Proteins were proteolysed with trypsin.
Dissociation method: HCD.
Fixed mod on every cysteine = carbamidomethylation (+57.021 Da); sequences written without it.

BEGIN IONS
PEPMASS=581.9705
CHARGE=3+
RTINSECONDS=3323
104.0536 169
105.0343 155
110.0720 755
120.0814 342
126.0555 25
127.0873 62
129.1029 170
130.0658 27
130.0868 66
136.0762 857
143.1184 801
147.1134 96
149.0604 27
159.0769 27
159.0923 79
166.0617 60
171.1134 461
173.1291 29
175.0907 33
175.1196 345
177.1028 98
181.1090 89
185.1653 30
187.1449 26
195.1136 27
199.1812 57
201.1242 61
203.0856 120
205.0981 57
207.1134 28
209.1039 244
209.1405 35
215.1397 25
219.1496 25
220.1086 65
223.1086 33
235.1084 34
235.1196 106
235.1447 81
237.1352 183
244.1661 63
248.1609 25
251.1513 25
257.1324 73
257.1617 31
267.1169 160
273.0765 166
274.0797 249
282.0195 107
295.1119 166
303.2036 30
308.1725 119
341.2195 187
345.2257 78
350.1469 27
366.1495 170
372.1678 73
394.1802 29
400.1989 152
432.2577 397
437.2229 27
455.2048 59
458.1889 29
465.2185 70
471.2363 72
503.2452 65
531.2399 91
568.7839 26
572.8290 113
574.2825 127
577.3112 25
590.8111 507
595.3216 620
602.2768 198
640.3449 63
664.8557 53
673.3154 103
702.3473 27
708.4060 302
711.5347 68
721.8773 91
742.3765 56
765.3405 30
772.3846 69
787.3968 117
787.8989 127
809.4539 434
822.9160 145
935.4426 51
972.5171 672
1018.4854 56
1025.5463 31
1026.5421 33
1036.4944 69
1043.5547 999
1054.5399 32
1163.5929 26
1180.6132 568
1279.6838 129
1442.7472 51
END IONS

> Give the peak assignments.
- y(1), 175.1196
- y(3), 345.2257
- y(4), 432.2577
- y(5), 595.3216
- y(6), 708.4060
- y(7), 809.4539
- y(8), 972.5171
- y(9), 1043.5547
- y(10), 1180.6132
- y(10)++, 590.8111
- y(11), 1279.6838
- y(11)++, 640.3449
- y(12), 1442.7472
- y(12)++, 721.8773
- y(13)++, 787.3968
- y(14)++, 822.9160
- b(2), 171.1134
- b(4), 465.2185
- b(7), 772.3846
- b(8), 935.4426
- b(9), 1036.4944
- y(2)-NH3, 257.1617
- y(5)-H2O, 577.3112
- y(9)-H2O, 1025.5463
- y(10)-NH3, 1163.5929
- b(9)-H2O, 1018.4854
- a(2), 143.1184
- a(4), 437.2229
- SA internal, 159.0769
- AM-CO internal, 175.0907
- HA-CO internal, 181.1090
- TL-CO internal, 187.1449
- AM internal, 203.0856
- AY-CO internal, 207.1134
- HA internal, 209.1039
- VH-CO internal, 209.1405
- TL internal, 215.1397
- AY internal, 235.1084
- VH internal, 237.1352
- MY-CO internal, 267.1169
- MY internal, 295.1119
- VHA internal, 308.1725
- AMY internal, 366.1495
- HAY internal, 372.1678
- MYV internal, 394.1802
- YVH internal, 400.1989
- YVHA internal, 471.2363
- MYVH internal, 531.2399
- Imm-M, 104.0536
- Imm-H, 110.0720
- Imm-Y, 136.0762
- y(13)++ M+1, 787.8989
- y(9)-H2O M+1, 1026.5421

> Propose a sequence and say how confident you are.
VAMYVHAYTLYSAVR [very high]

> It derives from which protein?
Proteasome subunit alpha type-3 (PSMA3, P25788), residues 116 to 130.